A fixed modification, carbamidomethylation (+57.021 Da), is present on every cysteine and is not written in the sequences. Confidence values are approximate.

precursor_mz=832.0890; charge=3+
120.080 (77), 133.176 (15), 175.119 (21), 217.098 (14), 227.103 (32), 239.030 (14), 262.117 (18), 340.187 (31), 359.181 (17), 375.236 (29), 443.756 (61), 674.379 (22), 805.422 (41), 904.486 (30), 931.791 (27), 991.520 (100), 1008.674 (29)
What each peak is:
175.12: y_1 +R
375.24: y_3 +SL
674.38: y_6 +ALD
805.42: y_7 +M
904.49: y_8 +V
991.52: y_9 +S
262.12: b_2 +FN
227.10: internal PE
340.19: internal PEI
120.08: immonium F
Possible peptides:
  FNPEIIIVACNTMSVMALDSLR - 90%
Mods: only the fixed ones
Elemental formula: C108H180N28O33S3
Theoretical neutral mass: 2493.2430 Da
Mass error: +0.9 ppm
Intensity explained: 70%
Cleavages seen: 7 of 21
Order not fixed by the main ion series: F1-N2, P3-M13, A17-D19, S20-L21

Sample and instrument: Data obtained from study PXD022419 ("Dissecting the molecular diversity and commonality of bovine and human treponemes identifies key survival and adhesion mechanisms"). Conditions of this sample: material: cell pellet. Proteins were cut into peptides with trypsin. Which instrument? Q Exactive.